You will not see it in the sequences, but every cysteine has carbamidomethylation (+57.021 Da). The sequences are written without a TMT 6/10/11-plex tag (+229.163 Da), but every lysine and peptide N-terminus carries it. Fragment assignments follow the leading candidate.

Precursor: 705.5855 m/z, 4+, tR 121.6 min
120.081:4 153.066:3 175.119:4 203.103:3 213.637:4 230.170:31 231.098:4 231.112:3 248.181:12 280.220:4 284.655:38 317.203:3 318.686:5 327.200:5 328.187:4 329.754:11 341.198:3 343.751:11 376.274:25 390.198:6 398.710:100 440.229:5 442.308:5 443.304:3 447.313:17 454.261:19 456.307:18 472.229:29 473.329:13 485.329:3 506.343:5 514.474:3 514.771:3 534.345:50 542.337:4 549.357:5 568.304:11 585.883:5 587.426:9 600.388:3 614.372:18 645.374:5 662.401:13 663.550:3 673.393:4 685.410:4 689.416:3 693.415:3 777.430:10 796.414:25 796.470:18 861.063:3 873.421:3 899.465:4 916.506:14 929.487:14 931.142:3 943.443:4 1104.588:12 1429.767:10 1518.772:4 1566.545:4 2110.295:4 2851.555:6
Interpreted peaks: 120.081 imm(F); 203.103 internal-TE-CO; 230.170 tag ion; 231.098 internal-TE; 284.655 b3^2; 317.203 b1; 341.198 b4^2; 376.274 y1; 390.198 b5-NH3^2; 398.710 b5^2; 447.313 y2; 454.261 b2; 472.229 b6^2; 534.345 y3; 568.304 b3; 645.374 y4-NH3; 662.401 y4; 777.430 y5; 796.414 b5; 943.443 b6
Candidate: SHNLDM[+15.9949]IQFTESCSM[+15.9949]DQSAK (strong)
Molecular formula: C110[13C]8H189N29[15N]2O42S3
Calculated mass: 2818.2978 Da
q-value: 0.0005
Source protein: Cathepsin E (CTSE, P14091)
Position in protein: 48-67
Neutral mass: 2818.313 Da
Order not fixed by the main ion series: I7-M15

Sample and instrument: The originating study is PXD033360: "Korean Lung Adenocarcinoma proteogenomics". The material is from Homo sapiens. The sample: material: lung tissue; clinical group: never-smoker lung adenocarcinoma without EGFR or ALK alteration; extract: tryptic peptides, high-pH reversed-phase fraction, global proteome; fraction: 13. Cleavage enzyme: trypsin. Instrument = Q Exactive; fragmentation = HCD.